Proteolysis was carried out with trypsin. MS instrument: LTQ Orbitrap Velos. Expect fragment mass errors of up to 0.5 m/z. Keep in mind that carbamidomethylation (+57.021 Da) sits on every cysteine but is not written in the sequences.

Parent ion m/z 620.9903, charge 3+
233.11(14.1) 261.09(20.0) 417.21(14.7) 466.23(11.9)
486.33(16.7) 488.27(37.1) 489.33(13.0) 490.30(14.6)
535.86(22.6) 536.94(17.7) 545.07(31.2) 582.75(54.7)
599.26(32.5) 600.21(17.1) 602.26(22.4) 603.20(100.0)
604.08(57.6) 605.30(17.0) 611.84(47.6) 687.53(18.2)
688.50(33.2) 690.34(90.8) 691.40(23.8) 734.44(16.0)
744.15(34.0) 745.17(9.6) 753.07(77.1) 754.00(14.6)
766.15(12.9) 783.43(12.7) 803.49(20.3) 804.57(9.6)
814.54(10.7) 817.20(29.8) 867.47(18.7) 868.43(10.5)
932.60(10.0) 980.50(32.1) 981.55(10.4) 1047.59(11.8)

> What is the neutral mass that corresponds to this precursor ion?
The calculation (m/z − 1.00728) × 3 returns 1859.949 Da.

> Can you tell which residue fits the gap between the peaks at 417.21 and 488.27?
Delta = 71.06; match: alanine (A) (residue mass 71.04).

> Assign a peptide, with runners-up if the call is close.
DLKEISKDEISDALER
Assignment confidence: 0.99

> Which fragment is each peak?
y3: 417.21
y4: 488.27
y5: 603.20
y6: 690.34
y7: 803.49
y8: 932.60
y9: 1047.59
y12++: 688.50
y13++: 753.07
y14++: 817.20
y14+++: 545.07
y15+++: 582.75
b4: 486.33
b5: 599.26
b7: 814.54
b12++: 687.53
y4 13C: 489.33
b5 13C: 600.21
y6 13C: 691.40
y7 13C: 804.57

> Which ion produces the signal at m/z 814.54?
The peak at m/z 814.54 is b7: the first 7 residues (DLKEISK), charge 1+.

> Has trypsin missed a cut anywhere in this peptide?
The chain stayed uncut after K3 and K7, which makes 2.

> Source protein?
AAA+ ATPase domain-containing protein (POPTR_005G249200, B9H5F6, Populus trichocarpa), residues 475 to 490 (not unique: other genes encoding it, 3).

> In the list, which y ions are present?
y3, y4, y5, y6, y7, y8, y9, y12, y13, y14 and y15.